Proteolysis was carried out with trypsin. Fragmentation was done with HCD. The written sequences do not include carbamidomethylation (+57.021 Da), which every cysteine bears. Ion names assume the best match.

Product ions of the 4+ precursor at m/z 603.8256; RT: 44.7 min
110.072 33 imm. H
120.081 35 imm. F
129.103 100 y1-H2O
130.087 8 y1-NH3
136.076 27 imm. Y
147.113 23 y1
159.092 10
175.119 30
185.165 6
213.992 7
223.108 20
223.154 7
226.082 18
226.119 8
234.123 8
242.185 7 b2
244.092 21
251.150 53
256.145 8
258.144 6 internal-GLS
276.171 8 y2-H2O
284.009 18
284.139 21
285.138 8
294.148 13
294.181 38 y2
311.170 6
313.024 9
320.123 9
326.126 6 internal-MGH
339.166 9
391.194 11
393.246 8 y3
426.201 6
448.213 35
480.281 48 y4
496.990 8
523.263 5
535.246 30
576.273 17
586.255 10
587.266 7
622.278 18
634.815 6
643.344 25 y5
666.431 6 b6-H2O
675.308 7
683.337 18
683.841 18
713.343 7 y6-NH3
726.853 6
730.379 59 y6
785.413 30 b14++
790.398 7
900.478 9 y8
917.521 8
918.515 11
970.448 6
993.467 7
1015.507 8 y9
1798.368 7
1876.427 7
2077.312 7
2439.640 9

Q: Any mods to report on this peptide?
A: None.

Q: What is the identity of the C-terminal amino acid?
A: Lysine (K).

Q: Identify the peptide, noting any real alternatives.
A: LKKDKALMGHFQDGLSYSVFK (prob. 0.99)

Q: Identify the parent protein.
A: Apoptosis facilitator Bcl-2-like protein 14 (BCL2L14, Q9BZR8), residues 227 to 247.

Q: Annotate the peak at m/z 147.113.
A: The signal at m/z 147.113 is annotated y1: the last residue (K), charge 1+.

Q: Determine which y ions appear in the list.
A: y1, y2, y3, y4, y5, y6, y8 and y9.

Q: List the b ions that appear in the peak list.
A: b2 and b14.